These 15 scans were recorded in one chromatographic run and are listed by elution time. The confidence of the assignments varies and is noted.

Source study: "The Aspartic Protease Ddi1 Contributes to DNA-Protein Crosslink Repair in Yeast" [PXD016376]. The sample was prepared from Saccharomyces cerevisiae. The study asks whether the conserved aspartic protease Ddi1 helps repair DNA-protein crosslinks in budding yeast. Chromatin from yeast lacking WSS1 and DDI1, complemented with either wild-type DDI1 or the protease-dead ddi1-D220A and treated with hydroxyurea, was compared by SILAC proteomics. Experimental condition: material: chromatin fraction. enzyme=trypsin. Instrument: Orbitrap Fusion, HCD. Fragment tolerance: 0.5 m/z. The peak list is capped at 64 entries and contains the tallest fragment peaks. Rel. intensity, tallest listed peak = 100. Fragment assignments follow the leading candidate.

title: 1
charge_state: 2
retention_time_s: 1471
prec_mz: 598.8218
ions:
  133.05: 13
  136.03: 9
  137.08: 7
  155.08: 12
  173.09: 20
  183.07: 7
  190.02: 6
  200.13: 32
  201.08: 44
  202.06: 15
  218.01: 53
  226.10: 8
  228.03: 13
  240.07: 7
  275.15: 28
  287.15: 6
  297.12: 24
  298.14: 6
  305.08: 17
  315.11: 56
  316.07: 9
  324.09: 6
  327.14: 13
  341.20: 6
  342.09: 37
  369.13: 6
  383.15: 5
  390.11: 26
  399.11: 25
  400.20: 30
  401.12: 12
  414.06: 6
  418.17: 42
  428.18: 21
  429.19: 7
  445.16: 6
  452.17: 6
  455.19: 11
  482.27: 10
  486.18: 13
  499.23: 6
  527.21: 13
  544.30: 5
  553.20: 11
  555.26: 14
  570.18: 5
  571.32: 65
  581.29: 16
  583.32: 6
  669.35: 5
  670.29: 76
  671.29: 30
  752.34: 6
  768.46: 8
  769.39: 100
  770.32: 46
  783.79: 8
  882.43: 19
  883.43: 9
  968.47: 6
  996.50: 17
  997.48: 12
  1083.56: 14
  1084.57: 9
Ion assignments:
| m/z | ion |
|---|---|
| 769.39 | y7 |
| 670.29 | y6 |
| 315.11 | b3 |
| 770.32 | y7 M+1 |
| 201.08 | b2 |
| 400.20 | a4 |
| 671.29 | y6 M+1 |
| 297.12 | b3-H2O |
| 428.18 | b4 |
| 173.09 | a2 |
| 882.43 | y8 |
| 996.50 | y9 |
| 1083.56 | y10 |
| 527.21 | b5 |
| 155.08 | y1 |
| 997.48 | y9 M+1 |
| 455.19 | y4 |
| 883.43 | y8 M+1 |
| 1084.57 | y10 M+1 |
| 226.10 | y2 |
| 183.07 | b2-H2O |
| 429.19 | b4 M+1 |
| 324.09 | y3-NH3 |
| 287.15 | a3 |
| 341.20 | y3 |
| 583.32 | y5 |
| 752.34 | y7-NH3 |
Candidates, best first:
1. LSNIVSQNDAK[Label:13C(6)15N(2)], 0.99

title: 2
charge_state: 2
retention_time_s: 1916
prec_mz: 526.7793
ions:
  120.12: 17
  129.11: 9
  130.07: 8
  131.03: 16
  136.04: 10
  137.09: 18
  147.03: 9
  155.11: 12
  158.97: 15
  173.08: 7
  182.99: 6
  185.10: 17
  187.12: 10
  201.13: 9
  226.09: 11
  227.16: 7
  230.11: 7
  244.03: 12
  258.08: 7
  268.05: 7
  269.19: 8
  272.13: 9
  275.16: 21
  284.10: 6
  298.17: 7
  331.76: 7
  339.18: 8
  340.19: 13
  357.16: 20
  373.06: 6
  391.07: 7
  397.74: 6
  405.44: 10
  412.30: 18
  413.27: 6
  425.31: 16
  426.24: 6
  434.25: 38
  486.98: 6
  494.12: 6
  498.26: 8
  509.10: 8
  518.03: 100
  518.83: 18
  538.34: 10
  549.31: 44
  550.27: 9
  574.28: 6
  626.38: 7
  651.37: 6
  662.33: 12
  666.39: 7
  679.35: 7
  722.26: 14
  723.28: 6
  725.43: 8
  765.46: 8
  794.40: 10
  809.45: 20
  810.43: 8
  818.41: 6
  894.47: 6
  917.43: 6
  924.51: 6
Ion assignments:
| m/z | ion |
|---|---|
| 518.03 | parent-H2O^2+ |
| 549.31 | y4 |
| 275.16 | y4^2+ |
| 809.45 | y6 |
| 412.30 | y3 |
| 185.10 | y1 |
| 120.12 | immonium F |
| 244.03 | b2 |
| 662.33 | y5 |
| 226.09 | b2-H2O |
| 405.44 | y6^2+ |
| 550.27 | y4 M+1 |
| 810.43 | y6 M+1 |
| 331.76 | y5^2+ |
| 298.17 | y2 |
| 391.07 | b3 |
| 373.06 | b3-H2O |
| 413.27 | y3 M+1 |
| 924.51 | y7 |
Candidates, best first:
1. QDFIHNLR[Label:13C(6)15N(4)], 0.99

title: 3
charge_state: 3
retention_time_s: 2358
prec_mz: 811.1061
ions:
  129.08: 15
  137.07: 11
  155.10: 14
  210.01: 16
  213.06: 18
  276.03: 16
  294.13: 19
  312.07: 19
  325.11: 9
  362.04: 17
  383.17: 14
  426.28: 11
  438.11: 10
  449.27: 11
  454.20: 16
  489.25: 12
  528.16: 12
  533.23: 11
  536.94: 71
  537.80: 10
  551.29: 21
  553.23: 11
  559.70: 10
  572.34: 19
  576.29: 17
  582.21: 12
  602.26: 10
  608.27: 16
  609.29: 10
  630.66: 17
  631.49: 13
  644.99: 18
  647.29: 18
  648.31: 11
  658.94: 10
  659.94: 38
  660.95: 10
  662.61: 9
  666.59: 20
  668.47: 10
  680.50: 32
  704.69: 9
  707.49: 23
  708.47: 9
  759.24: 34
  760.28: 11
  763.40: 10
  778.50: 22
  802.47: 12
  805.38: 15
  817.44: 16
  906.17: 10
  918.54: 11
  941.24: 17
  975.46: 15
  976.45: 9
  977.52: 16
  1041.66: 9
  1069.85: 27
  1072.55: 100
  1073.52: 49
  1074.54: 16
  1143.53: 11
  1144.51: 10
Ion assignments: no ion series assigned
Candidates, best first: unidentified

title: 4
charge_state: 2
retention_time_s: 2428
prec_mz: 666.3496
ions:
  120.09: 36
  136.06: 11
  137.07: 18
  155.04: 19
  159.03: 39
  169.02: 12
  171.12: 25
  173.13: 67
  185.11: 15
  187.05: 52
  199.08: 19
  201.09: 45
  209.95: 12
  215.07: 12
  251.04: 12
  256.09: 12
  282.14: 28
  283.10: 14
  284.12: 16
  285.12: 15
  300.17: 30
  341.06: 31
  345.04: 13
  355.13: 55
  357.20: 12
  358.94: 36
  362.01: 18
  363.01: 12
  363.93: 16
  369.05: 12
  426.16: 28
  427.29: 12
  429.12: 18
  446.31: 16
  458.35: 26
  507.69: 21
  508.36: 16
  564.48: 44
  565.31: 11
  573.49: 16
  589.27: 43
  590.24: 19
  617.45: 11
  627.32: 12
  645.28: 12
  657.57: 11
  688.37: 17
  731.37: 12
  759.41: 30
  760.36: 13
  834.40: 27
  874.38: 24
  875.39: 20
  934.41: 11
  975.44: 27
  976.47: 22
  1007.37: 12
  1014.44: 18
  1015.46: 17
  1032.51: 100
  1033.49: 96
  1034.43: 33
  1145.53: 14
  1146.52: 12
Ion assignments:
| m/z | ion |
|---|---|
| 1032.51 | y10 |
| 355.13 | y3 |
| 187.05 | b2 |
| 589.27 | y5 |
| 159.03 | a2 |
| 759.41 | y7 |
| 300.17 | b3 |
| 282.14 | b3-H2O |
| 426.16 | y4 |
| 975.44 | y9 |
| 458.35 | b5 |
| 874.38 | y8 |
| 590.24 | y5 M+1 |
| 155.04 | y1 |
| 1014.44 | y10-H2O |
| 137.07 | y1-H2O |
| 688.37 | y6 |
| 284.12 | y2 |
| 573.49 | y11^2+ |
| 1145.53 | y11 |
| 760.36 | y7 M+1 |
| 357.20 | b4 |
| 169.02 | b2-H2O |
| 1146.52 | y11 M+1 |
| 657.57 | parent-H2O^2+ |
| 136.06 | immonium Y |
Candidates, best first:
1. VSIGTDAVYAAEK[Label:13C(6)15N(2)], 0.99

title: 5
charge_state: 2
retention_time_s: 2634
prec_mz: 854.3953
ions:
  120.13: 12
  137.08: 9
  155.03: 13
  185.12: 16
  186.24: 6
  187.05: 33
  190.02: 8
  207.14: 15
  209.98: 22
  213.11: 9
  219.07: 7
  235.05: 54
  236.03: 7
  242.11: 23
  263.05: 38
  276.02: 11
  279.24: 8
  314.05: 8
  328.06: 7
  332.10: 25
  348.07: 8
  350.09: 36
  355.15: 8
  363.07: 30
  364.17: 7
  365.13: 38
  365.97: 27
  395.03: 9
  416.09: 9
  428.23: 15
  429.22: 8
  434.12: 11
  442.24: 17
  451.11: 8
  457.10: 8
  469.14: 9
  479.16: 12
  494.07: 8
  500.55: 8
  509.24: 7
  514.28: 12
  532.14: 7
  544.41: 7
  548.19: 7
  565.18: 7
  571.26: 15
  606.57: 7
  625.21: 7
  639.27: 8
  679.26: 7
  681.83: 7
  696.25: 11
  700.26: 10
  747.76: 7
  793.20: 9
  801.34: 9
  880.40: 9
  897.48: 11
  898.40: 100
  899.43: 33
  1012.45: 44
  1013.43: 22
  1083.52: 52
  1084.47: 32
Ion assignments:
| m/z | ion |
|---|---|
| 898.40 | y8 |
| 235.05 | a2 |
| 1083.52 | y10 |
| 1012.45 | y9 |
| 263.05 | b2 |
| 350.09 | b3 |
| 899.43 | y8 M+1 |
| 1084.47 | y10 M+1 |
| 332.10 | b3-H2O |
| 242.11 | y2 |
| 1013.43 | y9 M+1 |
| 442.24 | y4 |
| 571.26 | y5 |
| 155.03 | y1 |
| 120.13 | immonium F |
| 479.16 | b4-H2O |
| 696.25 | b6 |
| 700.26 | y6 |
| 801.34 | y7 |
| 469.14 | a4 |
| 793.20 | b7-NH3 |
| 880.40 | y8-H2O |
| 137.08 | y1-H2O |
| 355.15 | y3 |
| 625.21 | b5 |
| 679.26 | b6-NH3 |
Candidates, best first:
1. MMSFQANPTEESISK[Label:13C(6)15N(2)], 0.99

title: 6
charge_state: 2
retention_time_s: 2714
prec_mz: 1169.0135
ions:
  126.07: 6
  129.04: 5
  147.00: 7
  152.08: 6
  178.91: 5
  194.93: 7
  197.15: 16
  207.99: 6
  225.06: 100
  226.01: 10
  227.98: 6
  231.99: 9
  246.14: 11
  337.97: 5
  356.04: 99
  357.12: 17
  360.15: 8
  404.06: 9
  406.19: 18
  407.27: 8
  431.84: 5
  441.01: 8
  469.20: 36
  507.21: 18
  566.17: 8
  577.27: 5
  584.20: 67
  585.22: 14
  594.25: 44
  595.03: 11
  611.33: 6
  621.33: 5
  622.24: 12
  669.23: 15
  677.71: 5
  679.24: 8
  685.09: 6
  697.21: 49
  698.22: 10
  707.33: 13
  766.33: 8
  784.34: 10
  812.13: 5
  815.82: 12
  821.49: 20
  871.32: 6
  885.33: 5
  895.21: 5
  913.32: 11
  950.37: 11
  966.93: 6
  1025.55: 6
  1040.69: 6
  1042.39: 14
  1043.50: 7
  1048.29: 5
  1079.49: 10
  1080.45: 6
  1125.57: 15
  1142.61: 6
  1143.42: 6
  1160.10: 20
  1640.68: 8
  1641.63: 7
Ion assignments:
| m/z | ion |
|---|---|
| 225.06 | b2 |
| 356.04 | b3 |
| 584.20 | b5 |
| 697.21 | b6 |
| 594.25 | y5 |
| 469.20 | b4 |
| 1160.10 | parent-H2O^2+ |
| 821.49 | y7 |
| 406.19 | y3 |
| 507.21 | y4 |
| 357.12 | b3 M+1 |
| 197.15 | a2 |
| 1125.57 | y19^2+ or b10-H2O |
| 669.23 | a6 |
| 585.22 | b5 M+1 |
| 1042.39 | b9 |
| 707.33 | y6 |
| 815.82 | b14^2+ |
| 246.14 | y2 |
| 913.32 | b8 |
| 950.37 | y8 |
| 1079.49 | y9 |
| 698.22 | b6 M+1 |
| 784.34 | b7 |
| 679.24 | b6-H2O |
| 1640.68 | y14 |
| 566.17 | b5-H2O |
| 766.33 | b7-H2O |
| 1641.63 | y14 M+1 |
| 147.00 | y1 |
| 1043.50 | b9 M+1 |
| 1143.42 | b10 |
| 207.99 | b2-NH3 |
| 1080.45 | y9 M+1 |
| 129.04 | y1-H2O |
| 895.21 | b8-H2O |
| 337.97 | b3-H2O |
| 885.33 | a8 |
| 577.27 | y5-NH3 |
Candidates, best first:
1. SHMLDLSEETDEENISTC[Carbamidomethyl]VK, 0.99

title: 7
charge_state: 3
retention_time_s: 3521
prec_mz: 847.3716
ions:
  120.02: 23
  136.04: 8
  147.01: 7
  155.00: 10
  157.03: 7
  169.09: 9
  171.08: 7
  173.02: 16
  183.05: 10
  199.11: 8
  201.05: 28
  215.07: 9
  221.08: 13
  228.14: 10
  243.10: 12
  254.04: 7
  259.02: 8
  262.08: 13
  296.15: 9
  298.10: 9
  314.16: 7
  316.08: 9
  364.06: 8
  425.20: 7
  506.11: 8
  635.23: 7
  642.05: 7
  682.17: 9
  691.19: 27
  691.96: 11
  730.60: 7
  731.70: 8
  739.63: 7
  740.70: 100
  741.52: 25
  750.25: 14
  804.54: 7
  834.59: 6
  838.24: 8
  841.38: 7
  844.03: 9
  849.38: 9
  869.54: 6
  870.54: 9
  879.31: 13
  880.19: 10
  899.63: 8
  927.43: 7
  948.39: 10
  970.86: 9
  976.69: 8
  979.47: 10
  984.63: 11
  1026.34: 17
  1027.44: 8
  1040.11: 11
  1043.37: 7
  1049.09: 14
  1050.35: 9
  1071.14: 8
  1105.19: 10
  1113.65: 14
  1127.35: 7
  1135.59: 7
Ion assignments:
| m/z | ion |
|---|---|
| 201.05 | b2 |
| 120.02 | immonium F |
| 1026.34 | y8 |
| 173.02 | a2 |
| 1113.65 | y19^2+ |
| 750.25 | y6 |
| 1049.09 | y18^2+ |
| 262.08 | y2 |
| 879.31 | y7 |
| 984.63 | y17^2+ |
| 1040.11 | y18-H2O^2+ |
| 183.05 | b2-H2O |
| 296.15 | b3-H2O |
| 899.63 | y15^2+ |
| 506.11 | y4 |
| 1027.44 | y8 M+1 |
| 1127.35 | y9 |
| 425.20 | b4-H2O |
| 314.16 | b3 |
| 635.23 | y5 |
| 147.01 | y1 |
Candidates, best first:
1. EALEEGIIHSDFATFEDEEDDK via the M+1 peak, 0.99

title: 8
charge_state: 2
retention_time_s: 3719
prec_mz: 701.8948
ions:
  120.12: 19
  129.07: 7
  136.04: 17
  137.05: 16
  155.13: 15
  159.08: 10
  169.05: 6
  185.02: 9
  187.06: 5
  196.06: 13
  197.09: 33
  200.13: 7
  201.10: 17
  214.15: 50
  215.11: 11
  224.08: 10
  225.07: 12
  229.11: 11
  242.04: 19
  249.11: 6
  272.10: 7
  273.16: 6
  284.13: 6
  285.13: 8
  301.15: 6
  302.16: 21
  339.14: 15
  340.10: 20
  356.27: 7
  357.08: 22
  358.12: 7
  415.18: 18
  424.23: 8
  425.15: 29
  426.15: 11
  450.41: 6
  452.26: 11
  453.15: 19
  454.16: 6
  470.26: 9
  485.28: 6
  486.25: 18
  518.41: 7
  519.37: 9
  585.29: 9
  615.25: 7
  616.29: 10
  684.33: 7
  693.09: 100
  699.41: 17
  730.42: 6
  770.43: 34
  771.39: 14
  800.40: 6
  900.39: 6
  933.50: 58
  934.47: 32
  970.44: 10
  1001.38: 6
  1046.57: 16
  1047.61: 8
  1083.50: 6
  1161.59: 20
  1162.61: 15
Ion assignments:
| m/z | ion |
|---|---|
| 693.09 | parent-H2O^2+ |
| 933.50 | y8 |
| 214.15 | a2 |
| 770.43 | y7 |
| 934.47 | y8 M+1 |
| 357.08 | b3 |
| 302.16 | y2 |
| 340.10 | b3-NH3 |
| 1161.59 | y10 |
| 120.12 | immonium F |
| 242.04 | b2 |
| 453.15 | b4-NH3 |
| 415.18 | y3 |
| 486.25 | y4 |
| 136.04 | immonium Y |
| 699.41 | y6 |
| 1046.57 | y9 |
| 155.13 | y1 |
| 339.14 | b3-H2O |
| 1162.61 | y10 M+1 |
| 771.39 | y7 M+1 |
| 225.07 | b2-NH3 |
| 452.26 | b4-H2O |
| 224.08 | b2-H2O |
| 970.44 | b9-H2O |
| 616.29 | b5-NH3 |
| 585.29 | y5 |
| 470.26 | b4 |
| 1047.61 | y9 M+1 |
| 285.13 | y2-NH3 |
| 615.25 | b5-H2O |
| 358.12 | b3 M+1 |
| 284.13 | y2-H2O |
| 800.40 | b7-H2O |
| 900.39 | b8-NH3 |
| 454.16 | b4-NH3 M+1 |
| 1083.50 | b10-H2O |
Candidates, best first:
1. QLDIYANVALFK[Label:13C(6)15N(2)], 0.99

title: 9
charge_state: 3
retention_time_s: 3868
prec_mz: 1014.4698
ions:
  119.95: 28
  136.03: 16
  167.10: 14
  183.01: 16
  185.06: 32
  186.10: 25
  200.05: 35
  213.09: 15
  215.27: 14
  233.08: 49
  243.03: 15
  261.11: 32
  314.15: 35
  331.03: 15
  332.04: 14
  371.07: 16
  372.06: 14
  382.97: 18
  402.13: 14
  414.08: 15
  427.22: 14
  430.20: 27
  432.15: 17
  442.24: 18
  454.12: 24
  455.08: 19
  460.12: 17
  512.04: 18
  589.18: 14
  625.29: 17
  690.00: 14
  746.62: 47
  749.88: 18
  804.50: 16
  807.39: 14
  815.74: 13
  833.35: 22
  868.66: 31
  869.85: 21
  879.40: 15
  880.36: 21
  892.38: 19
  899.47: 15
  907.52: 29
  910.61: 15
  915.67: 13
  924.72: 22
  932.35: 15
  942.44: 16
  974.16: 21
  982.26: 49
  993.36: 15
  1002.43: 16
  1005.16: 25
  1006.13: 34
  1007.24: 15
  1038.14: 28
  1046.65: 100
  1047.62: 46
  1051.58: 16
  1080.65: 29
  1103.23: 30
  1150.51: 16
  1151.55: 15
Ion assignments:
| m/z | ion |
|---|---|
| 1046.65 | y17^2+ |
| 982.26 | y16^2+ |
| 233.08 | a2 |
| 746.62 | y12^2+ |
| 314.15 | b3-H2O or y2-NH3 |
| 261.11 | b2 |
| 868.66 | y14^2+ |
| 1103.23 | y18^2+ |
| 907.52 | y7 |
| 119.95 | immonium F |
| 430.20 | y3 |
| 442.24 | b4-H2O |
| 512.04 | y8^2+ |
| 625.29 | y10^2+ |
| 460.12 | b4 |
| 136.03 | immonium Y |
| 932.35 | b8-NH3 |
| 243.03 | b2-H2O |
| 589.18 | b5-H2O |
| 690.00 | y11^2+ |
Candidates, best first:
1. EMAQFDNIENLEDLENIDYQADVRR via the M+1 peak, 0.98

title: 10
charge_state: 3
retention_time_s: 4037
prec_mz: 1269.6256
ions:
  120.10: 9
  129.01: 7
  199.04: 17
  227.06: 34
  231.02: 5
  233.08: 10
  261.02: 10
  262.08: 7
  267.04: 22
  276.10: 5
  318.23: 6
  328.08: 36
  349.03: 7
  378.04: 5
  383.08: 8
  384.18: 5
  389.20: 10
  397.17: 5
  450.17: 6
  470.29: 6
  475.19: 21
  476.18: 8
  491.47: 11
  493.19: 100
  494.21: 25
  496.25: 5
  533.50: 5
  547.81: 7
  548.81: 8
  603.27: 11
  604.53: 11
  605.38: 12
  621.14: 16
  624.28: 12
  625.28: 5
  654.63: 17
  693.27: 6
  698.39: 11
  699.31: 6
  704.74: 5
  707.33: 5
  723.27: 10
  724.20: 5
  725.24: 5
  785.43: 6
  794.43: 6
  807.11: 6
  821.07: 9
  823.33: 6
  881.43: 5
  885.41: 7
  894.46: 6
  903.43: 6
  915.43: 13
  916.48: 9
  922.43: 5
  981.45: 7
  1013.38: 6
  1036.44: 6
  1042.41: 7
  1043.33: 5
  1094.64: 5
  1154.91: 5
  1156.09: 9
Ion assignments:
| m/z | ion |
|---|---|
| 493.19 | y8^2+ |
| 654.63 | b12^2+ |
| 624.28 | y5 or b6 |
| 491.47 | b9^2+ |
| 233.08 | y4^2+ |
| 723.27 | y6 |
| 120.10 | immonium F |
| 981.45 | b9 |
| 1042.41 | y9 |
| 349.03 | y3 |
| 547.81 | b10^2+ |
| 129.01 | y1-H2O |
| 470.29 | b4 |
| 1094.64 | b10 |
| 1043.33 | y9 M+1 |
| 724.20 | y6 M+1 |
| 922.43 | y17^2+ |
Candidates, best first:
1. ISLRPGPLFINVVPETDNSTADGLEQGYVVC[Carbamidomethyl]DSDK via the M+1 peak, 0.85
2. something else, 0.15

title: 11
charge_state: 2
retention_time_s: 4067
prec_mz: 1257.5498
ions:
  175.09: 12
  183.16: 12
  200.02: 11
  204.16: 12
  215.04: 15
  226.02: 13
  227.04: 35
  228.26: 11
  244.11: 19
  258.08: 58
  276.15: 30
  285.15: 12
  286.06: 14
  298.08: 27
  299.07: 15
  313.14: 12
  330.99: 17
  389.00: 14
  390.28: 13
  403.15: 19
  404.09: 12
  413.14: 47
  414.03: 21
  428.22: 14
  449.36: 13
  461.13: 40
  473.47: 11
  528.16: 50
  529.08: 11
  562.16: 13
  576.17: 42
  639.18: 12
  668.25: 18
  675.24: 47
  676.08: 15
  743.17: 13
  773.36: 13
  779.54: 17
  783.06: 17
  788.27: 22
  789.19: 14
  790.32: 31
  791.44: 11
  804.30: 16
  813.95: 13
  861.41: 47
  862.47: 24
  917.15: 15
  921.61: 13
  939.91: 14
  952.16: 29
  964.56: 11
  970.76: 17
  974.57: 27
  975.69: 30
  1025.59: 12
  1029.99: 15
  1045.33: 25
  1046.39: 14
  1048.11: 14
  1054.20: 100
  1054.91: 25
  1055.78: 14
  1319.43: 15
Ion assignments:
| m/z | ion |
|---|---|
| 1054.20 | y19^2+ |
| 258.08 | b3-H2O |
| 675.24 | y6 |
| 861.41 | y8 |
| 576.17 | y5 |
| 461.13 | y4 |
| 790.32 | y7 |
| 276.15 | b3 |
| 974.57 | y9 |
| 862.47 | y8 M+1 |
| 244.11 | y2-H2O |
| 1319.43 | y12 |
| 676.08 | y6 M+1 |
| 389.00 | b4-H2O |
| 773.36 | y7-NH3 |
| 390.28 | y3 |
| 791.44 | y7 M+1 |
Candidates, best first:
1. TSSMPEADDFIESEIADVDAQDK via the M+1 peak, 0.90

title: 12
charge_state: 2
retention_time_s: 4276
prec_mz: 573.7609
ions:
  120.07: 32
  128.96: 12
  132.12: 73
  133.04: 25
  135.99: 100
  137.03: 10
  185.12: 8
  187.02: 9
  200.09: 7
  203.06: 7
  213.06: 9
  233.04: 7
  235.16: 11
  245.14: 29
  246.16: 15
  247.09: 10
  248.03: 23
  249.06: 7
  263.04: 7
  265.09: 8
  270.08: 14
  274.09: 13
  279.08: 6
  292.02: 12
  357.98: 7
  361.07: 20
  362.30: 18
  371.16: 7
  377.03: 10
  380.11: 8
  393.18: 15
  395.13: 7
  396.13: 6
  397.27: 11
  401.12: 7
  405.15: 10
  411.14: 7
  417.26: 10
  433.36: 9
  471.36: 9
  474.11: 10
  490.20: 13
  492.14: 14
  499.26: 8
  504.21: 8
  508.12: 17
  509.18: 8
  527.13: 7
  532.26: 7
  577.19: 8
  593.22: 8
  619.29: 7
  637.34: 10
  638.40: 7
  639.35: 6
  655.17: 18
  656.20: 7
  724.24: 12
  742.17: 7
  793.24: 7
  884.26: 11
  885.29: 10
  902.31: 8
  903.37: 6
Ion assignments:
| m/z | ion |
|---|---|
| 135.99 | immonium Y |
| 132.12 | y1 |
| 120.07 | immonium F |
| 245.14 | y2 |
| 655.17 | b6 |
| 508.12 | b5 |
| 393.18 | b4 |
| 492.14 | y4 |
| 490.20 | b5-H2O |
| 274.09 | b3-H2O |
| 724.24 | b7-H2O |
| 292.02 | b3 |
| 128.96 | b2 |
| 884.26 | b8-H2O |
| 474.11 | y4-H2O |
| 405.15 | y3 |
| 902.31 | b8 |
| 742.17 | b7 |
| 656.20 | b6 M+1 |
Candidates, best first:
1. GAYTDFSC[Carbamidomethyl]LL, 0.99

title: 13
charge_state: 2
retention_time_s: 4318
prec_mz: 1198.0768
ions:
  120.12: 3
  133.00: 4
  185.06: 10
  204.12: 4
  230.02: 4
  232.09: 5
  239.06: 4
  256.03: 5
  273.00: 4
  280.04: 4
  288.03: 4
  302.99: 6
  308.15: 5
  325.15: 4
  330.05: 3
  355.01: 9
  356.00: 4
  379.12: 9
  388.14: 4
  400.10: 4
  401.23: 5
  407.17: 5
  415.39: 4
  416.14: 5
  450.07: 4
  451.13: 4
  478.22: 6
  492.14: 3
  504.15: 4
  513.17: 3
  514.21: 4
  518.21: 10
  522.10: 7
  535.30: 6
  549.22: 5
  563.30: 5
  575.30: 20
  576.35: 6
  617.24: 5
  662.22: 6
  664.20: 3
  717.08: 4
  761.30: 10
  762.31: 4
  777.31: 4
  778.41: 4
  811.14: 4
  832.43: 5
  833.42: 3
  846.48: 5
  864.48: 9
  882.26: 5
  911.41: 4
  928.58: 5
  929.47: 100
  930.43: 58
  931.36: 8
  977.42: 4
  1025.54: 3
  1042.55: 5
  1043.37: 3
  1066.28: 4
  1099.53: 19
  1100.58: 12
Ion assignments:
| m/z | ion |
|---|---|
| 929.47 | y8 |
| 930.43 | y8 M+1 |
| 575.30 | y5 |
| 1099.53 | y10 |
| 1100.58 | y10 M+1 |
| 185.06 | y1 or b2 |
| 518.21 | y4 |
| 761.30 | y6 |
| 355.01 | y3 |
| 864.48 | b8 |
| 662.22 | b6 |
| 535.30 | a5 |
| 576.35 | y5 M+1 |
| 416.14 | b4 |
| 563.30 | b5 |
| 256.03 | b3 |
| 1042.55 | y9 |
| 832.43 | y7 |
| 777.31 | b7 |
| 911.41 | y8-H2O |
| 762.31 | y6 M+1 |
| 977.42 | b9-H2O |
| 388.14 | a4 |
| 1043.37 | y9 M+1 |
| 120.12 | immonium F |
| 1025.54 | y9-NH3 |
Candidates, best first:
1. LAAC[Carbamidomethyl]FVDSMATEGIPAWGYGLR[Label:13C(6)15N(4)], 0.99

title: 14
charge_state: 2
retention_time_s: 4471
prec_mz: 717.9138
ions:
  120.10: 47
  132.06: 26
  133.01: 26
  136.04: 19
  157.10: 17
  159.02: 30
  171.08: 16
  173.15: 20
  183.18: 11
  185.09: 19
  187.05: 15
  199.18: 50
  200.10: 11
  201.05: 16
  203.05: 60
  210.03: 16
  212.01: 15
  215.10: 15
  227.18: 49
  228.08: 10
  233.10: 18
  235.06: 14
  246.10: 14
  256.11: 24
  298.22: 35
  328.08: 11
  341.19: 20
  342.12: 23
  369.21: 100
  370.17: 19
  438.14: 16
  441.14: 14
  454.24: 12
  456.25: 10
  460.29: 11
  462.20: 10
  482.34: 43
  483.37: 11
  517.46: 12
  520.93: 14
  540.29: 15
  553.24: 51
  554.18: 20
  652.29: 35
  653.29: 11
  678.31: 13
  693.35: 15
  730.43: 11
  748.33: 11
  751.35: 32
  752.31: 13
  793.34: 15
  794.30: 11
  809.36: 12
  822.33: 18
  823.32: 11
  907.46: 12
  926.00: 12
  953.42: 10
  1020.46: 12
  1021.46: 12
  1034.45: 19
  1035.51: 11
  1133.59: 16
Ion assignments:
| m/z | ion |
|---|---|
| 369.21 | b4 |
| 203.05 | y2 |
| 199.18 | a2 |
| 227.18 | b2 |
| 482.34 | b5 |
| 298.22 | b3 |
| 132.06 | y1 |
| 341.19 | a4 |
| 185.09 | y2-H2O |
| 370.17 | b4 M+1 |
| 1034.45 | b10 |
| 1133.59 | b11 |
| 693.35 | b7 |
| 454.24 | a5 |
| 1035.51 | b10 M+1 |
| 483.37 | b5 M+1 |
| 953.42 | y9 |
Candidates, best first:
1. IIAAIPNPEDVVAI, 0.99

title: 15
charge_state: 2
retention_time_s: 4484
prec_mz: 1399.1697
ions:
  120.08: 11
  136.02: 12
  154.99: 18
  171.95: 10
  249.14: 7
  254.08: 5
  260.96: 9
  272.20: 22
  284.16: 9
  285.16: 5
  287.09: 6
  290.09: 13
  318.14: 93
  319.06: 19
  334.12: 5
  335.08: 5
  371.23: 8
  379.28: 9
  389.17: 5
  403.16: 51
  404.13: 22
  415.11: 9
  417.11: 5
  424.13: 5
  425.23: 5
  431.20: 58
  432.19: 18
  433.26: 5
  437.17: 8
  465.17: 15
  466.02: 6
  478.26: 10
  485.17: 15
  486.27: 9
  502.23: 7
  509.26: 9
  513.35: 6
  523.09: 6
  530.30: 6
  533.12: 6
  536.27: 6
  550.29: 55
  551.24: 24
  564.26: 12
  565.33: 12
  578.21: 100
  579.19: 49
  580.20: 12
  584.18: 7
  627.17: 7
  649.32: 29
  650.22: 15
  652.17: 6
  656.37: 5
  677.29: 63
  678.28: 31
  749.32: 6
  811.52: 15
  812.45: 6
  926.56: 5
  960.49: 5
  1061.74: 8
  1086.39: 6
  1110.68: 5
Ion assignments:
| m/z | ion |
|---|---|
| 578.21 | b5 |
| 318.14 | b3 |
| 677.29 | b6 |
| 431.20 | b4 |
| 550.29 | a5 |
| 403.16 | a4 |
| 579.19 | b5 M+1 |
| 678.28 | b6 M+1 |
| 649.32 | a6 |
| 272.20 | y2 |
| 154.99 | b2 |
| 432.19 | b4 M+1 |
| 485.17 | y4 |
| 811.52 | y7 |
| 290.09 | a3 |
| 136.02 | immonium Y |
| 120.08 | immonium F |
| 371.23 | y3 |
| 584.18 | y5 |
| 812.45 | y7 M+1 |
| 1086.39 | y9 |
| 960.49 | b9 |
| 926.56 | y8 |
| 1110.68 | y20^2+ |
| 254.08 | y2-H2O |
Candidates, best first:
1. PGYIFVPADFADMSVTC[Carbamidomethyl]DNLVNVPR, 0.99